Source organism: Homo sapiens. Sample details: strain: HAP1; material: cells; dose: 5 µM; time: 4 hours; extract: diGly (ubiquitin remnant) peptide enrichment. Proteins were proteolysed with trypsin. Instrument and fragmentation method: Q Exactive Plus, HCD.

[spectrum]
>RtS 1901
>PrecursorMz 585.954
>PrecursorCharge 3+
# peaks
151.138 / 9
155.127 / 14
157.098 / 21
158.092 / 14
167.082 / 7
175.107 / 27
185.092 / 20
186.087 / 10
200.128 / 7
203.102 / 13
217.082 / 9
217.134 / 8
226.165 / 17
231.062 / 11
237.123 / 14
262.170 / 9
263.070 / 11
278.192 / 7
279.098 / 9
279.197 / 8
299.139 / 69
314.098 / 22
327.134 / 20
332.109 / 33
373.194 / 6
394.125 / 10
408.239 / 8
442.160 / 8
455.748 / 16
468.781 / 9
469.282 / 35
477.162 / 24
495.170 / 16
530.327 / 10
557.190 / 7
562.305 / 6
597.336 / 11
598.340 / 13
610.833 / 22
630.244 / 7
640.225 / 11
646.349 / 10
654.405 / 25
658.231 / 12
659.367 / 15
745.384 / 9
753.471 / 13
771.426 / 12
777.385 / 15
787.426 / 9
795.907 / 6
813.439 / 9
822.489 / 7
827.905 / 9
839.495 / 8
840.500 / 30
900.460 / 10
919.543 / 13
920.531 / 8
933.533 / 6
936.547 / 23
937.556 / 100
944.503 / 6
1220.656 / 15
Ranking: {"TTDM(+15.99)APSK(+8.01)ETEMALAK(+8.01)": 0.99}
Chemical formula: C59[13C]12H122N14[15N]4O28S2; Monoisotopic mass: 1754.8401 Da; Share of listed intensity explained: 21%; Bonds covered: 9 of 15; Neutral mass: 1754.840 Da; Residues whose order the peaks leave open: D3-M4, S7-K8, T10-L14
Matched peaks: 155.13 is y1; 226.17 is y2; 771.43 is y7; 900.46 is y8; 562.31 is y10++; 1220.66 is y11; 610.83 is y11++; 646.35 is y12++; 777.39 is y14++; 827.91 is y15++; 203.10 is b2; 745.38 is y14-CH4SO++; 795.91 is y15-CH4SO++; 185.09 is b2-H2O; 175.11 is a2